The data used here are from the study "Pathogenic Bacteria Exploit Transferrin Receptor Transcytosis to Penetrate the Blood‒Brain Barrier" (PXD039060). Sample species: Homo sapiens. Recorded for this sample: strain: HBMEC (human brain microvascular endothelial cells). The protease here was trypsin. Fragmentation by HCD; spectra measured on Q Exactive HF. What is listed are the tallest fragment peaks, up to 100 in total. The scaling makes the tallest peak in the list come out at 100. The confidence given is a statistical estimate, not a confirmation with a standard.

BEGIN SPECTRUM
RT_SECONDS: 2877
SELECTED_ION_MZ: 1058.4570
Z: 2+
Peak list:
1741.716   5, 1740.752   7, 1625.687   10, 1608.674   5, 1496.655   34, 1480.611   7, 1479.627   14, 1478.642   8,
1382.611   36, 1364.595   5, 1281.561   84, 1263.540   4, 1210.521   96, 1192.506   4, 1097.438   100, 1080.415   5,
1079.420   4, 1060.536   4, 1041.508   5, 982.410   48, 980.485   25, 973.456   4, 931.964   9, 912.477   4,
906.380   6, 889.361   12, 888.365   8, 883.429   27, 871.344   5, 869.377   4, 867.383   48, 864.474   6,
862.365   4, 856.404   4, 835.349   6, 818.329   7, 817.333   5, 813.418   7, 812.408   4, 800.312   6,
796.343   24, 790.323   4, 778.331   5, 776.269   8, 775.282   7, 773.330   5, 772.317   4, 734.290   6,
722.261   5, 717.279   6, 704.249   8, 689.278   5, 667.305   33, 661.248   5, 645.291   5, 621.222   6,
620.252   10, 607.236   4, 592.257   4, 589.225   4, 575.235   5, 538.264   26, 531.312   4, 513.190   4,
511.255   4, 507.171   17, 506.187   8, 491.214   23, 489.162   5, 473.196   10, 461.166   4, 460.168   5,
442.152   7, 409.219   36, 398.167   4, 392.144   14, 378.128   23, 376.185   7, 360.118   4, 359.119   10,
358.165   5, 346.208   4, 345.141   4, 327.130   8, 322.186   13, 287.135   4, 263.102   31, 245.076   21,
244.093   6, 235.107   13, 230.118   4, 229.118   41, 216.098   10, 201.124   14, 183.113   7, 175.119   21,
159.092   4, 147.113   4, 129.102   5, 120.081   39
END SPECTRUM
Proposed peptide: IDFDENTALDDAEEESFR
P(correct): 99%
PTMs: none
Backbone bonds with an ion: 16 of 17
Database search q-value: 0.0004
From protein: Reticulocalbin-2 (RCN2, Q14257)
Species: Homo sapiens
Precursor neutral mass: 2114.899 Da
Stretches of unproven order: I1-D2
Peak assignments: y1+ at 175.119, y2+ at 322.186, y3+ at 409.219, y4+ at 538.264, y5+ at 667.305, y6+ at 796.343, y7+ at 867.383, y8+ at 982.410, y9+ at 1097.438, y10+ at 1210.521, y11+ at 1281.561, y12+ at 1382.611, y13+ at 1496.655, y14+ at 1625.687, b2+ at 229.118, b3+ at 376.185, b4+ at 491.214, b5+ at 620.252, b6+ at 734.290, b7+ at 835.349, b8+ at 906.380, y6-H2O+ at 778.331, y9-H2O+ at 1079.420, y9-NH3+ at 1080.415, y10-H2O+ at 1192.506, y11-H2O+ at 1263.540, y12-H2O+ at 1364.595, y13-H2O+ at 1478.642, y13-NH3+ at 1479.627, y14-NH3+ at 1608.674, y15-NH3++ at 862.365, b4-H2O+ at 473.196, b6-NH3+ at 717.279, b7-H2O+ at 817.333, b7-NH3+ at 818.329, b8-H2O+ at 888.365, b8-NH3+ at 889.361, a2+ at 201.124, a5+ at 592.257, int. NT at 216.098, int. SF at 235.107, int. EN at 244.093, int. DE at 245.076, int. DF at 263.102, int. NTA at 287.135, int. ENT-H2O at 327.130, int. ENT at 345.141, int. DEN at 359.119, int. DFD at 378.128, int. FDE at 392.144, int. DENT at 460.168, int. FDEN at 506.187, int. DFDE at 507.171, imm F at 120.081